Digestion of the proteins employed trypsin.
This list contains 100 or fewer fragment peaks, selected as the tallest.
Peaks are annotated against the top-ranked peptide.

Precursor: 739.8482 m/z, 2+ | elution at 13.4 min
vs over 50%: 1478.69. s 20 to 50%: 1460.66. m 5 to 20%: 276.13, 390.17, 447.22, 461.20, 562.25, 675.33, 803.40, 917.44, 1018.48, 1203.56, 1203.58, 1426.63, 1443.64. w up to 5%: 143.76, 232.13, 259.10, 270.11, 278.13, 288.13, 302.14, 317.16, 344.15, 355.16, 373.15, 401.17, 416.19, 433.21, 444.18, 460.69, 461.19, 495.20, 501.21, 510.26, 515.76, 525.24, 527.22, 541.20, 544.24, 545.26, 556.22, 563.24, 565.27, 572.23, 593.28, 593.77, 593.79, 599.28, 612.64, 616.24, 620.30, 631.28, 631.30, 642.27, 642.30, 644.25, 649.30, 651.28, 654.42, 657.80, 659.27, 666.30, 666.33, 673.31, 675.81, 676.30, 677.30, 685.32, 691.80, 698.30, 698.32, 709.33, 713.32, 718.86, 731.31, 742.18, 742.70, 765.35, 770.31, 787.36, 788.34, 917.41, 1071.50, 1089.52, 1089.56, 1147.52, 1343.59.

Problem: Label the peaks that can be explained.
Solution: 232.13 -> y2; 447.22 -> y4; 675.33 -> y6; 803.40 -> y7; 1018.48 -> y9; 1089.52 -> y10; 545.26 -> y10(2+); 1203.56 -> y11; 666.33 -> y12(2+); 276.13 -> b2; 390.17 -> b3; 461.20 -> b4; 562.25 -> b5; 676.30 -> b6; 917.44 -> b8; 544.24 -> y5-H2O; 1071.50 -> y10-H2O; 593.28 -> y11-H2O(2+); 593.77 -> y11-NH3(2+); 657.80 -> y12-NH3(2+); 259.10 -> b2-NH3; 373.15 -> b3-NH3; 444.18 -> b4-NH3; 659.27 -> b6-NH3; 1478.69 -> p

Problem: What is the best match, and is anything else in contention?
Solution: FQNATNQLDNTGR - confident, 99%

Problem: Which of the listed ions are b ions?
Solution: b2, b3, b4, b5, b6 and b8.

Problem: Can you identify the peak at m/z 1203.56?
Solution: The annotation at m/z 1203.56 is y11, which stands for the last 11 residues (NATNQLDNTGR), charge 1+.